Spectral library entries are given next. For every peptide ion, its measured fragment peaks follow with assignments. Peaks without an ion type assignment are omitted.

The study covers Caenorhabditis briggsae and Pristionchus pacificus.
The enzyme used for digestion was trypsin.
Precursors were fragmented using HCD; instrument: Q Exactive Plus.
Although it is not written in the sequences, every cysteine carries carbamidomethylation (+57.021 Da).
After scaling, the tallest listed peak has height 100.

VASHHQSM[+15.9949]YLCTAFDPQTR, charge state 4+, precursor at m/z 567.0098
* 171.11/3 [b2]
* 175.12/4 [y1]
* 226.12/4 [int(PQ)]
* 235.11/4 [int(FD-28)]
* 251.14/23 [y4^2+]
* 263.10/10 [int(FD)]
* 276.17/3 [y2]
* 382.19/4 [y6^2+]
* 390.85/3 [b10^3+]
* 404.22/5 [y3]
* 447.70/14 [b8^2+]
* 501.28/100 [y4]
* 529.23/49 [b9^2+]
* 585.77/30 [b10^2+]
* 604.79/4 [y10^2+]
* 616.31/17 [y5]
* 665.79/9 [b11^2+]
* 707.31/11 [b12-18^2+]
* 716.31/5 [b12^2+]
* 742.82/6 [b13-18^2+]
* 751.84/3 [b13^2+]
* 752.33/3 [b13^2+ iso1]
* 763.37/33 [y6]
* 834.42/4 [y7]
* 894.39/3 [b8]
* 1057.45/5 [b9]
* 1170.54/6 [b10]
Confidence: 99%

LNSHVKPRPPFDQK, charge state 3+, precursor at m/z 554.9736
* 129.10/54 [y1-18]
* 130.09/15 [y1-17]
* 147.11/32 [y1]
* 211.11/8 [b2-17]
* 228.13/16 [b2]
* 257.16/34 [y2-18]
* 258.14/58 [y2-17]
* 275.17/43 [y2]
* 324.17/8 [int(SHV)]
* 450.26/8 [y11^3+]
* 452.23/9 [b4]
* 517.28/19 [y13^3+]
* 549.30/28 [parent-17^3+]
* 551.30/9 [b5]
* 556.81/27 [y9^2+]
* 606.36/10 [y10^2+]
* 674.89/10 [y11^2+]
* 694.88/100 [b12^2+]
* 718.39/26 [y12^2+]
* 758.91/17 [b13^2+]
* 984.54/10 [y8]
Confidence: 99%